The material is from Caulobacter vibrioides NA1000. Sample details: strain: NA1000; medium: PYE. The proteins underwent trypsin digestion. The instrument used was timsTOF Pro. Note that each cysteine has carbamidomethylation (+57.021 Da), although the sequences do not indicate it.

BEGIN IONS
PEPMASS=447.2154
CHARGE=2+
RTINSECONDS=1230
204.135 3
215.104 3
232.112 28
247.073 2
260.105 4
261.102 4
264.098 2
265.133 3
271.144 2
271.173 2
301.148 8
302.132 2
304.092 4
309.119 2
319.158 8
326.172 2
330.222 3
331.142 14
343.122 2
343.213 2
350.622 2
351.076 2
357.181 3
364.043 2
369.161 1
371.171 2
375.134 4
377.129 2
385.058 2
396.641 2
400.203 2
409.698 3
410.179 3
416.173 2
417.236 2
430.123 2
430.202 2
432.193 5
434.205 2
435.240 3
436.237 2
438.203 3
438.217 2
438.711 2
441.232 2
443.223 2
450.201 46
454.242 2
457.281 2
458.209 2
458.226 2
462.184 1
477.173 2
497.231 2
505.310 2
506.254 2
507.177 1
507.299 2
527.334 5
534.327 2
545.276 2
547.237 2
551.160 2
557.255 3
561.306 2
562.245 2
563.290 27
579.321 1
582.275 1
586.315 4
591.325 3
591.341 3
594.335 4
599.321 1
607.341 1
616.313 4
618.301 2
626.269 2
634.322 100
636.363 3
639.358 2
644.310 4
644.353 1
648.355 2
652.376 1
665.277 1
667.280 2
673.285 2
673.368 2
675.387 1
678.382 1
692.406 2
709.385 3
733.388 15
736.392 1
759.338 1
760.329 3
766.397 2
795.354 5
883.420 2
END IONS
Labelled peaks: 204.135: y2 +GK | 319.158: y3 +D | 450.201: y4 +M | 563.290: y5 +I | 634.322: y6 +A | 733.388: y7 +V | 260.105: b2 +CV | 331.142: b3 +A | 301.148: y3-H2O | 302.132: y3-NH3 | 432.193: y4-H2O | 545.276: y5-H2O | 616.313: y6-H2O | 557.255: b5-H2O | 232.112: a2 | 438.203: precursor-H2O 2+ | 247.073: int MD
Call: CVAIMDGK, probability 0.99
Elemental formula: C36H64N10O12S2; Calculated monoisotopic mass: 892.4147 Da; Bond coverage: 6 of 7; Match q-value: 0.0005; Protein's organism: Caulobacter vibrioides; Cleavage: one end was not made by the enzyme; Residues whose order the peaks leave open: G7-K8